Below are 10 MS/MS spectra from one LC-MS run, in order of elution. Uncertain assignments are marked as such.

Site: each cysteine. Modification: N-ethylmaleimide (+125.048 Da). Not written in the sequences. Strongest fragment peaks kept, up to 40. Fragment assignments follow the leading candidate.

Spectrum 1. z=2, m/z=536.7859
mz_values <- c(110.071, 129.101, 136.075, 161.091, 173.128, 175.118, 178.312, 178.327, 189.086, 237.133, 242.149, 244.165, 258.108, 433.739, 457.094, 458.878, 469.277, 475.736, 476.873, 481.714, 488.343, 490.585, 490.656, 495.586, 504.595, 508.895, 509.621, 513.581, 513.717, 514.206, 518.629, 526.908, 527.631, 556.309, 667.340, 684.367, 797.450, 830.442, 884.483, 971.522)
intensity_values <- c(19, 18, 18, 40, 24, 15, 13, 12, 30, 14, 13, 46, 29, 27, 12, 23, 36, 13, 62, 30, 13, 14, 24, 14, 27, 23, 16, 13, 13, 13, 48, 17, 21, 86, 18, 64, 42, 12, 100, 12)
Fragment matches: 244.17 = y2; 469.28 = y4; 556.31 = y5; 684.37 = y6; 797.45 = y7; 884.48 = y8; 971.52 = y9; 189.09 = b2; 129.10 = y1-H2O; 667.34 = y6-NH3; 433.74 = y8-H2O(2+); 258.11 = b3-H2O; 161.09 = a2; 242.15 = int LQ
Ranking:
1. TSSLQSPQPK | confident
Mods: none; Monoisotopic mass: 1071.5560 Da; Error: +1.1 ppm; Matched intensity: 52%; Bonds covered: 7 of 9; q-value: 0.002; Order not fixed by the main ion series: P7-Q8, P9-K10

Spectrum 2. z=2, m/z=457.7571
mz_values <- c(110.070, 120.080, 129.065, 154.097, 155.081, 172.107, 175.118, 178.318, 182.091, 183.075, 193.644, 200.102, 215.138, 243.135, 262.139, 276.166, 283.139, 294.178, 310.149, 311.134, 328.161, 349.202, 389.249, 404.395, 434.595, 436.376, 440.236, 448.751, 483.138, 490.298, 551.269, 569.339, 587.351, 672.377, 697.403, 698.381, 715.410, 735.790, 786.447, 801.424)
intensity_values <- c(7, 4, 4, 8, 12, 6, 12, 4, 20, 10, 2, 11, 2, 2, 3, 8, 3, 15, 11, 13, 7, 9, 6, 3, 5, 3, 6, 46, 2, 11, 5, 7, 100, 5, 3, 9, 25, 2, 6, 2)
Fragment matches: 175.12 = y1; 276.17 = y2; 389.25 = y3; 490.30 = y4; 587.35 = y5; 294.18 = y5(2+); 715.41 = y6; 786.45 = y7; 200.10 = b2; 328.16 = b3; 569.34 = y5-H2O; 697.40 = y6-H2O; 698.38 = y6-NH3; 349.20 = y6-H2O(2+); 182.09 = b2-H2O; 183.08 = b2-NH3; 310.15 = b3-H2O; 311.13 = b3-NH3; 172.11 = a2; 448.75 = prec-H2O(2+); 215.14 = int TL
Ranking:
1. QAQPTLTR | confident
Mods: none; Monoisotopic mass: 913.4981 Da; Error: +1.7 ppm; Matched intensity: 80%; Bonds covered: 7 of 7; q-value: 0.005; Order not fixed by the main ion series: none

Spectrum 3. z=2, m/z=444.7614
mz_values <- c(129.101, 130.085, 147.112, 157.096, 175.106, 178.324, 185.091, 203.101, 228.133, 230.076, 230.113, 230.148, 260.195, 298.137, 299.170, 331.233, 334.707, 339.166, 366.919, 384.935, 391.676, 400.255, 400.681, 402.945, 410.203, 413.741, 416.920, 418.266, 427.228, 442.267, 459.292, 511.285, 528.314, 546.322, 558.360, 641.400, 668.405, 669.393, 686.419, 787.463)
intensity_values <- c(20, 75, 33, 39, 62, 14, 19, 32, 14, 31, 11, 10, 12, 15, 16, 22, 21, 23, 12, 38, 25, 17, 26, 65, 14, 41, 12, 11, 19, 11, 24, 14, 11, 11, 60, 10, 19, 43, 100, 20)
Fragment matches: none made
Ranking: not identified

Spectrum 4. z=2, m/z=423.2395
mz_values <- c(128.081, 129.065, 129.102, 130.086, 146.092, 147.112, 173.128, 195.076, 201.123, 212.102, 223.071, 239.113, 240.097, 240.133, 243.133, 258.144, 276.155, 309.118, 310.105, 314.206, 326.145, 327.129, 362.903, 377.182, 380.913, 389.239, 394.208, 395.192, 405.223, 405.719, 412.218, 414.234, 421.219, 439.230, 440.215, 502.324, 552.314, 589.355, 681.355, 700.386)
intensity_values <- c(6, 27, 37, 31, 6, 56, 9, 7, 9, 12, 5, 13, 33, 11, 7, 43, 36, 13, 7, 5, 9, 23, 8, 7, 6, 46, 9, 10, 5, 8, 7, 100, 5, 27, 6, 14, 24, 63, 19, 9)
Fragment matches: 147.11 = y1; 276.16 = y2; 389.24 = y3; 502.32 = y4; 589.36 = y5; 129.07 = b2; 129.10 = y1-H2O; 130.09 = y1-NH3; 258.14 = y2-H2O; 700.39 = y6-NH3; 239.11 = b3-H2O; 240.10 = b3-NH3; 326.15 = b4-H2O; 327.13 = b4-NH3; 439.23 = b5-H2O; 440.22 = b5-NH3; 552.31 = b6-H2O; 681.36 = b7-H2O; 414.23 = prec-H2O(2+); 173.13 = int SL-CO; 201.12 = int SL; 243.13 = int LE; 314.21 = int SLL
Ranking:
1. GAQSLLEK | confident
Mods: none; Monoisotopic mass: 844.4654 Da; Error: -1.2 ppm; Matched intensity: 83%; Bonds covered: 6 of 7; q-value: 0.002; Protein: RING-type E3 ubiquitin transferase (B0I71DRAFT_135750, A0A1D8NM30); Order not fixed by the main ion series: G1-A2

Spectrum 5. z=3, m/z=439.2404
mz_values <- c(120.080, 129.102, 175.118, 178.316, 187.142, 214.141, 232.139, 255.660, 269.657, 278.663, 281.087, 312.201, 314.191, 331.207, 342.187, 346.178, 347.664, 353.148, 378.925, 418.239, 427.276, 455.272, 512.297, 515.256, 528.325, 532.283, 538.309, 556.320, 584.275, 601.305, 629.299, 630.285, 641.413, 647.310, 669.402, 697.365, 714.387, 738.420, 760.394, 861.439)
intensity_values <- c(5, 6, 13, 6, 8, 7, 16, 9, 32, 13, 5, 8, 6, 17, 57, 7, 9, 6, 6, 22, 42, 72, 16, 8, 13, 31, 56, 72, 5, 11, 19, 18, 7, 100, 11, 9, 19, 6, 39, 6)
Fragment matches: none made
Ranking: unassigned

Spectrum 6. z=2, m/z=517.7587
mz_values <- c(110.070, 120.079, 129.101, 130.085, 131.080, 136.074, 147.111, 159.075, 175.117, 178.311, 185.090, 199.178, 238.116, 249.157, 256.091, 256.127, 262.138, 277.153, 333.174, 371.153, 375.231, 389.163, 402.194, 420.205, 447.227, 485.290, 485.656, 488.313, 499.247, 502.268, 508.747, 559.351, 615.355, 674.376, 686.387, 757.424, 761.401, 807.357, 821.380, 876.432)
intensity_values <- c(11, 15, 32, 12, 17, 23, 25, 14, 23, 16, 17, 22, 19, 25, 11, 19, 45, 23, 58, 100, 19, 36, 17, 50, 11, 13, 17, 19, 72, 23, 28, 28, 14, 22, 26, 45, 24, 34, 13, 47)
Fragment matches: 175.12 = y1; 375.23 = y3; 488.31 = y4; 559.35 = y5; 674.38 = y6; 761.40 = y7; 876.43 = y8; 159.08 = b2; 256.09 = b3-H2O; 131.08 = a2; 508.75 = prec-H2O(2+)
Ranking:
1. GTDSDALLSR | confident
Mods: none; Monoisotopic mass: 1033.5040 Da; Error: -1.1 ppm; Matched intensity: 23%; Bonds covered: 7 of 9; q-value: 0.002; Order not fixed by the main ion series: G1-T2, L8-S9

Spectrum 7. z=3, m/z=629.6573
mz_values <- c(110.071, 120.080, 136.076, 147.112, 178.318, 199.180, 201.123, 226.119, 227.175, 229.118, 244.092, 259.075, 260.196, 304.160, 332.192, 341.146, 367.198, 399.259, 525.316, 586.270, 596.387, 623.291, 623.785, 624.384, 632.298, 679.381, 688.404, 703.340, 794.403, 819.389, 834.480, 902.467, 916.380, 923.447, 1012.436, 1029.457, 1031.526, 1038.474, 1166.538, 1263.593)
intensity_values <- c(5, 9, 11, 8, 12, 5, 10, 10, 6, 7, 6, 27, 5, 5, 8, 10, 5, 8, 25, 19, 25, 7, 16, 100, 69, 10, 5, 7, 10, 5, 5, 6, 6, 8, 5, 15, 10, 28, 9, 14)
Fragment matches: 147.11 = y1; 332.19 = y3; 679.38 = y6; 794.40 = y7; 923.45 = y8; 1038.47 = y9; 1166.54 = y10; 1263.59 = y11; 632.30 = y11(2+); 525.32 = b5; 624.38 = b6; 623.29 = y11-H2O(2+); 623.79 = y11-NH3(2+); 596.39 = a6; 201.12 = int SI; 226.12 = int PQ; 244.09 = int QD; 341.15 = int PQD; 120.08 = Imm-F
Ranking:
1. RPSIAVPQDEDFTVGQK | confident
Mods: none; Monoisotopic mass: 1885.9534 Da; Error: -1.8 ppm; Matched intensity: 68%; Bonds covered: 9 of 16; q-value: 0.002; Protein: Uncharacterized protein (FGENESH: predicted gene_14.248, A0A0K3CQ82); Order not fixed by the main ion series: R1-A5, F12-V14, G15-Q16

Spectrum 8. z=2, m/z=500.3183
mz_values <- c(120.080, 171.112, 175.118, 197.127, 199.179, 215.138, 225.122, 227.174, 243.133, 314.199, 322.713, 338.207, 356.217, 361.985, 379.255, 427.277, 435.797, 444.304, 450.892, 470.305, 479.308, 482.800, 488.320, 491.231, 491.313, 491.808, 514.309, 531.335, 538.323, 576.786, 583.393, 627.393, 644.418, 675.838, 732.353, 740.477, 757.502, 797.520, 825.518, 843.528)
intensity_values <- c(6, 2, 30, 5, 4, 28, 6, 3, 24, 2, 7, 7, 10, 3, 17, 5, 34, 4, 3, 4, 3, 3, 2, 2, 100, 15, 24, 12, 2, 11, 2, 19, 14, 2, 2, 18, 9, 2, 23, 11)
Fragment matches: 175.12 = y1; 444.30 = y3; 531.34 = y4; 644.42 = y5; 322.71 = y5(2+); 757.50 = y6; 379.26 = y6(2+); 435.80 = y7(2+); 243.13 = b2; 356.22 = b3; 825.52 = b7; 427.28 = y3-NH3; 514.31 = y4-NH3; 627.39 = y5-NH3; 740.48 = y6-NH3; 225.12 = b2-H2O; 338.21 = b3-H2O; 538.32 = b5-H2O; 215.14 = a2; 797.52 = a7; 491.31 = prec-H2O(2+); 491.81 = prec-NH3(2+); 199.18 = int LL-CO; 227.17 = int LL; 470.31 = int LSLR
Ranking:
1. ELLLSLRR | fairly confident
Mods: none; Monoisotopic mass: 998.6237 Da; Error: -1.6 ppm; Matched intensity: 88%; Bonds covered: 6 of 7; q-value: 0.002; Order not fixed by the main ion series: L6-R7

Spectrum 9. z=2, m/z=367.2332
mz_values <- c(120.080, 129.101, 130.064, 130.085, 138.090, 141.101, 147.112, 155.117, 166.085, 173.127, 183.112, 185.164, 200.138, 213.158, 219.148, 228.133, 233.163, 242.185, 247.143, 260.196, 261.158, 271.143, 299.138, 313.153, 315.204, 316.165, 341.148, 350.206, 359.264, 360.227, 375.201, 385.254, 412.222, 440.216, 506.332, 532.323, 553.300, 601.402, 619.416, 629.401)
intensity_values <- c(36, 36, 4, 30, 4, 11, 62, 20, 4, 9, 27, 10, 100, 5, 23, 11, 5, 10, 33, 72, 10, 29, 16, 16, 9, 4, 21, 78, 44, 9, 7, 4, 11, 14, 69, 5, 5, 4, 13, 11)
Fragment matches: 147.11 = y1; 260.20 = y2; 506.33 = y4; 619.42 = y5; 228.13 = b3; 129.10 = y1-H2O; 130.09 = y1-NH3; 242.19 = y2-H2O; 200.14 = a3; 185.16 = int IV-CO; 213.16 = int IV; 219.15 = int VF-CO; 233.16 = int FL-CO; 247.14 = int VF; 261.16 = int FL; 360.23 = int IVF; 120.08 = Imm-F
Ranking:
1. GGIVFLK | tentative
2. GGIFVLK | doubtful

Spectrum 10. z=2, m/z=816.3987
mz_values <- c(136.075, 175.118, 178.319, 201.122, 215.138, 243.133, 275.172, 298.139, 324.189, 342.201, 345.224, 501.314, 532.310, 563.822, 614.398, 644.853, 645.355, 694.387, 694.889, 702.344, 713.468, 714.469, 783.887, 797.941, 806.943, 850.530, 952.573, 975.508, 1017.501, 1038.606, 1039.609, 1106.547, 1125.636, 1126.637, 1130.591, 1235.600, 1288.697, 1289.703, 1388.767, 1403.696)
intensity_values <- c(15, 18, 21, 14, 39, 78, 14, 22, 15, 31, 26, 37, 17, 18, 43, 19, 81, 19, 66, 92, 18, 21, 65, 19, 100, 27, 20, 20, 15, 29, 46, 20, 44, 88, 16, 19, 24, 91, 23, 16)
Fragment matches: 275.17 = y3; 532.31 = y6; 975.51 = y10; 1106.55 = y11; 1235.60 = y12; 1403.70 = y14; 702.34 = y14(2+); 201.12 = a2
Ranking:
1. EVPAEMENSISGIAGK | fairly confident
Mods: none; Monoisotopic mass: 1630.7872 Da; Error: -2.7 ppm; Matched intensity: 15%; Bonds covered: 6 of 15; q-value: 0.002; Order not fixed by the main ion series: E1-V2, P3-A4, E7-I10, S11-I13, A14-K16
Probably mixed in: ELVYSSTHVIGVGIR (2+), giving 175.12 = y1; 243.13 = b2; 342.20 = b3; 345.22 = y3; 501.31 = y5; 614.40 = y6; 713.47 = y7; 850.53 = y8; 1038.61 = y10; 1125.64 = y11; 1288.70 = y12

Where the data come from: Species in the dataset: Yarrowia lipolytica and Rhodotorula toruloides. Conditions of this sample: strain: IFO0880; material: cells; method: label-free data-dependent acquisition, Orbitrap Fusion Lumos. Enzyme used for proteolysis: trypsin. Fragmentation technique: HCD.